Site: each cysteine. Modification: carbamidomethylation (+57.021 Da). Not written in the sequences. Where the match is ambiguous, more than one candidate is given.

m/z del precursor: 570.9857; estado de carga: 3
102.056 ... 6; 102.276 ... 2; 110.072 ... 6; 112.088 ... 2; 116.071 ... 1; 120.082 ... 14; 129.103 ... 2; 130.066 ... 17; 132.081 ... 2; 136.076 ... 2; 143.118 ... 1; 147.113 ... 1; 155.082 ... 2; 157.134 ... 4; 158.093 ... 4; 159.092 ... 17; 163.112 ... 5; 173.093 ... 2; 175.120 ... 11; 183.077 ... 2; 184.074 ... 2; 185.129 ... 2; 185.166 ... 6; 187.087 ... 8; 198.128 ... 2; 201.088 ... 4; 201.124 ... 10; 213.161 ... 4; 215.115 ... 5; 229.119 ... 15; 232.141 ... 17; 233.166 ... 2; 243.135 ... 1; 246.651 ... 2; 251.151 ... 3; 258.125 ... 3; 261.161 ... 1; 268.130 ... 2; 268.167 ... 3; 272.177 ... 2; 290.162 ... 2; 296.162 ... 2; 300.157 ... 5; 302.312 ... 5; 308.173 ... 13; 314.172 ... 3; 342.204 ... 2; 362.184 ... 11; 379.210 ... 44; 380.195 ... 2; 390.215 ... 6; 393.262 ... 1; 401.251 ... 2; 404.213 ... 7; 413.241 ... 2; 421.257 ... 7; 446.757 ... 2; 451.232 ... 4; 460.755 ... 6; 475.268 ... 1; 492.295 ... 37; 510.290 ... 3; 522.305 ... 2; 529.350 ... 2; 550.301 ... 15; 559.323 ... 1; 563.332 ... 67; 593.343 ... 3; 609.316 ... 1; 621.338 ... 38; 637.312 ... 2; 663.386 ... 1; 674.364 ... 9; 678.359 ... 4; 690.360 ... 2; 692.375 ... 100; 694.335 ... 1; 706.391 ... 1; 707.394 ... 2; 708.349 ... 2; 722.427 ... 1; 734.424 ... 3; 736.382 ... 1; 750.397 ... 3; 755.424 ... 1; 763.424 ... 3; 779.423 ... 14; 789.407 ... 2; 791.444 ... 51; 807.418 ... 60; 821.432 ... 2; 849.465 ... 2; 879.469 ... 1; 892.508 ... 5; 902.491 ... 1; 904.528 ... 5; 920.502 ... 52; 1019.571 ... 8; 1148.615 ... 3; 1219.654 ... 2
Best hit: AVHLEAWLVEAIFGR
Confidence in the match: very strong
Modifications: none; Formula: C81H123N21O20; Mass error: +5.8 ppm; Intensity explained: 88%; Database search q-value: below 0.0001; Precursor neutral mass: 1709.935 Da; Residues whose order the peaks leave open: A1-H3
Ion assignments: 175.12 -> y1, 232.14 -> y2, 379.21 -> y3, 492.30 -> y4, 246.65 -> y4^2, 563.33 -> y5, 692.38 -> y6, 791.44 -> y7, 904.53 -> y8, 308.17 -> b3, 421.26 -> b4, 550.30 -> b5, 621.34 -> b6, 807.42 -> b7, 404.21 -> b7^2, 920.50 -> b8, 460.76 -> b8^2, 1019.57 -> b9, 510.29 -> b9^2, 1148.62 -> b10, 1219.65 -> b11, 158.09 -> y1-17, 215.12 -> y2-17, 362.18 -> y3-17, 475.27 -> y4-17, 674.36 -> y6-18, 290.16 -> b3-18, 789.41 -> b7-18, 902.49 -> b8-18, 143.12 -> a2, 393.26 -> a4, 522.31 -> a5, 593.34 -> a6, 779.42 -> a7, 892.51 -> a8, 157.13 -> internal AI-28, 173.09 -> internal EA-28, 183.08 -> internal EA-18, 185.13 -> internal AI, 185.17 -> internal LV-28, 201.09 -> internal EA, 201.12 -> internal VE-28, 213.16 -> internal LV, 229.12 -> internal VE, 233.17 -> internal IF-28, 243.14 -> internal LE, 251.15 -> internal HL, 258.13 -> internal AW, 261.16 -> internal IF, 296.16 -> internal LEA-18, 300.16 -> internal VEA, 314.17 -> internal LEA, 342.20 -> internal LVE, 380.20 -> internal HLE, 413.24 -> internal LVEA, 451.23 -> internal HLEA, 102.06 -> E immonium, 110.07 -> H immonium, 112.09 -> R-17 immonium, 120.08 -> F immonium, 159.09 -> W immonium

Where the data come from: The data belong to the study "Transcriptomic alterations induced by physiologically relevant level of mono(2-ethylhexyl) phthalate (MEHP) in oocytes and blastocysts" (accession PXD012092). Derived from Bos taurus. Recorded for this sample: material: in vitro matured oocytes (pool of 200). Digestion enzyme: trypsin. Which instrument? Q Exactive.